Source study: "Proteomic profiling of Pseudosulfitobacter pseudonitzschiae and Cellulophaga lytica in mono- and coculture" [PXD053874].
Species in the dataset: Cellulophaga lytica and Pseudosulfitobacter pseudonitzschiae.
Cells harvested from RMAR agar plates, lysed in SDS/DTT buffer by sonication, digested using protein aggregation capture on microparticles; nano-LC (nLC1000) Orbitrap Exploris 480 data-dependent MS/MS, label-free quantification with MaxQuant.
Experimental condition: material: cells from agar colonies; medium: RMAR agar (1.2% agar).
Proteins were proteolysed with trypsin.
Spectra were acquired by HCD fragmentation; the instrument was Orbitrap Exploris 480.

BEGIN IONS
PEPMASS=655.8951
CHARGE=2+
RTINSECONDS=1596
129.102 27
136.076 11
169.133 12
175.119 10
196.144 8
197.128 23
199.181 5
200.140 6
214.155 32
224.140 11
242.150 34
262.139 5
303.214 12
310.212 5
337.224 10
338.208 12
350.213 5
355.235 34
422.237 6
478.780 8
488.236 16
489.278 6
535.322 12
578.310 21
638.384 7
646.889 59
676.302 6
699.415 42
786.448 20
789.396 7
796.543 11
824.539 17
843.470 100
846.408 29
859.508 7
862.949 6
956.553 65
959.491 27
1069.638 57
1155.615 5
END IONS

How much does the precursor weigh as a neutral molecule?
1309.776 Da, found by subtracting 1.00728 from the m/z and multiplying the difference by 2.

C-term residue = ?
R, that is, arginine.

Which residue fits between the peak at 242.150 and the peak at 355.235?
Peak-to-peak difference 113.085; matches leucine or isoleucine (L/I), residue mass 113.084.

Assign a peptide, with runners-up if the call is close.
QLLLGSPLGEKR, probability 99%

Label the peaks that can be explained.
175.119 y1 | 303.214 y2 | 489.278 y4 | 699.415 y6 | 350.213 y6++ | 786.448 y7 | 843.470 y8 | 422.237 y8++ | 956.553 y9 | 478.780 y9++ | 1069.638 y10 | 535.322 y10++ | 242.150 b2 | 355.235 b3 | 224.140 b2-H2O | 337.224 b3-H2O | 338.208 b3-NH3 | 214.155 a2 | 646.889 precursor-H2O++

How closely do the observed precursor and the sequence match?
The error is +2.9 ppm relative to the theoretical m/z of 655.8932.

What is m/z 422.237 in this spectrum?
m/z: 422.237 | Ion: y8++ | Description: the last 8 residues (GSPLGEKR), charge 2+